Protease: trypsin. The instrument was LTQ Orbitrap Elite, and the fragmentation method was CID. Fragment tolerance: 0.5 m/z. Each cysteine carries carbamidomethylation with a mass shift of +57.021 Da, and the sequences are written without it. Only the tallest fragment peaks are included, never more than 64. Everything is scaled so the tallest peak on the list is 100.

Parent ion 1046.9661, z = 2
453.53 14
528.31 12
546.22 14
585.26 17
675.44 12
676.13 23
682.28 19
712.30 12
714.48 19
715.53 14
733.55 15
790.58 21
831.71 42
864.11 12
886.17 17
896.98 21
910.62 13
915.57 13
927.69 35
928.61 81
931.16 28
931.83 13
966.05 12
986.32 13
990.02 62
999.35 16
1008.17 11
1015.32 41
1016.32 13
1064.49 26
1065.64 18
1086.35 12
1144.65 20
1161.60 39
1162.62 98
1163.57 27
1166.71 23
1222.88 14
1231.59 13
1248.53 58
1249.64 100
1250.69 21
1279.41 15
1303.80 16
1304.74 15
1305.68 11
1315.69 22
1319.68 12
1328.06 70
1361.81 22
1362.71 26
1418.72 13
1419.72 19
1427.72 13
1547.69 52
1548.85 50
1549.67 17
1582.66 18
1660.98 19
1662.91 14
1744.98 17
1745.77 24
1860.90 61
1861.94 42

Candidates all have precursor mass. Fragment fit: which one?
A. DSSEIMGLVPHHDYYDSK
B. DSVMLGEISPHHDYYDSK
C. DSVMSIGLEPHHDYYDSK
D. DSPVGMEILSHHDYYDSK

(B)
Looking at matched b and y ions, we get 10 for A, 14 for B, 10 for C and 9 for D.

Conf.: 99%
Matched peaks: b5-H2O = 528.31, b5 = 546.22, b6-H2O = 585.26, y5 = 675.44, b7-H2O = 714.48, y6 = 790.58, y7 = 927.69, y8 = 1064.49, y8 13C = 1065.64, y9-NH3 = 1144.65, y9 = 1161.60, b11 = 1166.71, y10-NH3 = 1231.59, y10 = 1248.53, b12 = 1303.80, b12 13C = 1304.74, y11 = 1361.81, b13 = 1418.72, y13 = 1547.69, y13 13C = 1548.85, y14 = 1660.98, b15 = 1744.98